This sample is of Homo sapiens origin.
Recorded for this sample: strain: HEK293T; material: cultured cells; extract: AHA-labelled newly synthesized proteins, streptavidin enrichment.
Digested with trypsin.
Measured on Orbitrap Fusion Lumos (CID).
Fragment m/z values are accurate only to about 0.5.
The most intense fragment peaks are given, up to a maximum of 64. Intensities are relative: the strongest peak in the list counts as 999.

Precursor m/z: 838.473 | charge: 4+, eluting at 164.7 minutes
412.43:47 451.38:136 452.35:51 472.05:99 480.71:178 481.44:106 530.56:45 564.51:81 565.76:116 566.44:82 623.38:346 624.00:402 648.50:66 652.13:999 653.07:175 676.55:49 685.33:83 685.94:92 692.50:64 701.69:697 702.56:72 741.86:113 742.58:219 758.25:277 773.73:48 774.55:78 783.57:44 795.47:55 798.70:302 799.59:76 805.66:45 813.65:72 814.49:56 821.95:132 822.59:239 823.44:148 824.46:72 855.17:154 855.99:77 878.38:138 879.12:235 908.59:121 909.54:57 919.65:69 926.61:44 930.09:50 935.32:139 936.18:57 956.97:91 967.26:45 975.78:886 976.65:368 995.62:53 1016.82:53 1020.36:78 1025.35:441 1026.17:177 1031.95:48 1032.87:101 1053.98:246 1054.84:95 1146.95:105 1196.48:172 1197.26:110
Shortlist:
* (+304.21)-QSGAFLSTSEGLILQLVGDAVHPQFK(+304.21), 99%
Monoisotopic mass: 3349.8531 Da
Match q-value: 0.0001
From protein: Isochorismatase domain-containing protein 2 (ISOC2, Q96AB3)
Protein positions: 153-178
Organism: Homo sapiens
Measured neutral mass: 3349.863 Da
Residues the ladder does not order: Q1-A4, T8-E10, G11-L12, D19-A20, P23-F25
Marked peaks: 412.43: y4^2+ | 451.38: y1 | 452.35: y1 isotope | 530.56: y6^2+ | 623.38: y8^2+ | 624.00: y14^3+ | 648.50: b4 | 652.13: y9^2+ | 701.69: y10^2+ | 758.25: y11^2+ | 795.47: b5 | 798.70: b13^2+ | 821.95: y12^2+ | 855.17: b14^2+ | 878.38: y13^2+ | 908.59: b6 | 909.54: b6 isotope | 935.32: y14^2+ | 975.78: b16^2+ | 995.62: b7 | 1020.36: y16^2+ | 1025.35: b17^2+ | 1053.98: b18^2+ | 1146.95: b20^2+ | 1196.48: b21^2+